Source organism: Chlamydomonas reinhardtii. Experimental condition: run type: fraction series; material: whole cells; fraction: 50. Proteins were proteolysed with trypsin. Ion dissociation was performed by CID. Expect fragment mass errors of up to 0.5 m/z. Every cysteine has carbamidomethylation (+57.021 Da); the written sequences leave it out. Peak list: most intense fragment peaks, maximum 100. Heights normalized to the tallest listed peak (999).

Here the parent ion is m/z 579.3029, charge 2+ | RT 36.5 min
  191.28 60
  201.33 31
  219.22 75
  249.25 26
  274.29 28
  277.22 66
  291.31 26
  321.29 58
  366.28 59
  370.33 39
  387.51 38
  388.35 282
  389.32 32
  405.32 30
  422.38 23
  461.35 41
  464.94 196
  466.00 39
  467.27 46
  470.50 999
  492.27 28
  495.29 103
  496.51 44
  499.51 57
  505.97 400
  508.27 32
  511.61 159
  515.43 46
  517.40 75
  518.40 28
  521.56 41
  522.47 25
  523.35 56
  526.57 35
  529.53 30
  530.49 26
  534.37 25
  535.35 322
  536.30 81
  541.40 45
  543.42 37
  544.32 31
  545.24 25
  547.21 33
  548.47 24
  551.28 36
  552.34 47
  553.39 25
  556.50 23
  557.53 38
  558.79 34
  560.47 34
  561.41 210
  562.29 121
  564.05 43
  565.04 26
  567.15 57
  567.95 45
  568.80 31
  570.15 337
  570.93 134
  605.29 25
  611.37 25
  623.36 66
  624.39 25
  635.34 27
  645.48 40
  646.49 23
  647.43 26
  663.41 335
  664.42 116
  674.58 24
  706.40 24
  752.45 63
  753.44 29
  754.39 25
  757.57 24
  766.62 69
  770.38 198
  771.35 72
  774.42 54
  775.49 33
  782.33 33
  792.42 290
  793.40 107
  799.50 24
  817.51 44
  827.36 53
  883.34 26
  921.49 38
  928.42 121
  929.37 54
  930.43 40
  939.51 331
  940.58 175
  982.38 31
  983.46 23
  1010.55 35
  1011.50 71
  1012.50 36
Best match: FAFEKFPGSK
Estimated confidence: 99%
Mods: none; Theoretical neutral mass: 1156.5917 Da; Mass error: -0.4 ppm; Explained intensity: 59%; Backbone bonds with an ion: 7 of 9; From protein: Carbamoyl phosphate synthase arginine-specific large chain, chloroplastic (CHLRE_08g358580v5, A0A2K3DGA4); Taxon: Chlamydomonas reinhardtii; Observed mass: 1156.591 Da; Stretches of unproven order: P7-S9
Peaks accounted for: 470.50: y8^2+ | 505.97: y9^2+ | 570.15: precursor-H2O^2+ | 663.41: y6 | 939.51: y8 | 535.35: y5 | 792.42: y7 | 388.35: y4 | 770.38: b6 | 940.58: y8 isotope | 664.42: y6 isotope | 793.40: y7 isotope | 495.29: b4 | 536.30: y5 isotope | 219.22: b2 | 771.35: b6 isotope | 1011.50: b9 | 623.36: b5 | 752.45: b6-H2O | 366.28: b3 | 774.42: y7-H2O | 467.27: a4 | 921.49: y8-H2O | 1012.50: b9 isotope | 1010.55: y9 | 389.32: y4 isotope | 605.29: b5-H2O | 624.39: b5 isotope